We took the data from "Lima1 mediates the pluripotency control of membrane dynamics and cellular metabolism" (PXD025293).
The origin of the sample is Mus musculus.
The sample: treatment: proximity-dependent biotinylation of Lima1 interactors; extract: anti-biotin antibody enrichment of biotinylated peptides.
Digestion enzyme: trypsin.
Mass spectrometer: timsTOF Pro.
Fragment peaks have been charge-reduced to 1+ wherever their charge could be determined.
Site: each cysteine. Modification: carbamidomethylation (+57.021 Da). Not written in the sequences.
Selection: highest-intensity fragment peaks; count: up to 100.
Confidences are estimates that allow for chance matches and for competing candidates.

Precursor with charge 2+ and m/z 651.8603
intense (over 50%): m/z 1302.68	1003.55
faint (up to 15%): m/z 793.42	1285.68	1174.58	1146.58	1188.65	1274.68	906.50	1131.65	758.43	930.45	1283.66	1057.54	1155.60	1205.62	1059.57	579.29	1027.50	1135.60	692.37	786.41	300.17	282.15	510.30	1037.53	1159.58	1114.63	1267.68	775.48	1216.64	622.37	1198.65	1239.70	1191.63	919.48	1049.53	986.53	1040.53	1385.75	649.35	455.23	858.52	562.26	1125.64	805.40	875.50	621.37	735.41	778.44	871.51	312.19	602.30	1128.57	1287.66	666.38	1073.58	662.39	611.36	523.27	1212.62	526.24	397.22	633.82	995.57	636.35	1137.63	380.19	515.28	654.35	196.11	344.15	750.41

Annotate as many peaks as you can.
{"579.29": "y4", "692.37": "y5", "793.42": "y6", "906.50": "y7", "1003.55": "y8", "1131.65": "y9", "300.17": "b3", "397.22": "b4", "510.30": "b5", "611.36": "b6", "871.51": "b8", "562.26": "y4-NH3", "986.53": "y8-NH3", "1114.63": "y9-NH3", "282.15": "b3-H2O", "380.19": "b4-NH3", "312.19": "PIT internal"}

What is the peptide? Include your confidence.
NGKPITIFQER
Confidence: 0.99

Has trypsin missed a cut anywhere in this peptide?
None were missed.

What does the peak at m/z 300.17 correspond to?
The ion at m/z 300.17 is b3, corresponding to the first 3 residues (NGK), charge 1+.

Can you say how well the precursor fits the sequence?
The mass error is -2.4 ppm, as the calculated m/z is 651.8619.

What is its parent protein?
Glyceraldehyde-3-phosphate dehydrogenase (Gapdh, P16858), residues 68 to 78; the same sequence is also encoded elsewhere (other genes: 2).